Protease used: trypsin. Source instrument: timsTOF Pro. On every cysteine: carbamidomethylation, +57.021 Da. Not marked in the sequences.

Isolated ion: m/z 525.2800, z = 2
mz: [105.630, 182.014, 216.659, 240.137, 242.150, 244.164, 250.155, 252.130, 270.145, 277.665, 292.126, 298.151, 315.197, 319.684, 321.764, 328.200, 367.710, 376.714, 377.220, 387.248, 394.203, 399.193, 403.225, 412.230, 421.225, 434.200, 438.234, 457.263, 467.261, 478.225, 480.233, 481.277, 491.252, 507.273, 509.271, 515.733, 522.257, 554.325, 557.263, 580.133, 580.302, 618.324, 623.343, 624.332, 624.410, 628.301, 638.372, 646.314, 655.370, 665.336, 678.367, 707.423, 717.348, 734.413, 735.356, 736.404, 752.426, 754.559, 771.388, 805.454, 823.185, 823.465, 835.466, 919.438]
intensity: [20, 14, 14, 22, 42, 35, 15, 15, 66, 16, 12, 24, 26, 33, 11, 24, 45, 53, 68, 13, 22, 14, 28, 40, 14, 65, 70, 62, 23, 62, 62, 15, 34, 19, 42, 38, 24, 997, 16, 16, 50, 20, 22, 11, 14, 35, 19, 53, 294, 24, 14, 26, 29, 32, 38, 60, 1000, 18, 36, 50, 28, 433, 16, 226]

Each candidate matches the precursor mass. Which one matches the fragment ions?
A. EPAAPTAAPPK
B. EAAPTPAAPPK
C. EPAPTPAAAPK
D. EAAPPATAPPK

C, which is EPAPTPAAAPK.

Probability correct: 0.99
Assigned peaks: y2 +PK = 244.164 | y3 +A = 315.197 | y5 +AA = 457.263 | y6 +P = 554.325 | y6++ = 277.665 | y7 +T = 655.370 | y8 +P = 752.426 | y8++ = 376.714 | y9 +A = 823.465 | y9++ = 412.230 | b8 = 735.356 | y7-NH3++ = 319.684 | y8-H2O = 734.413 | y8-H2O++ = 367.710 | y9-H2O = 805.454 | y9-H2O++ = 403.225 | b5-H2O = 478.225 | b7-H2O = 646.314 | b8-H2O = 717.348 | a3 = 270.145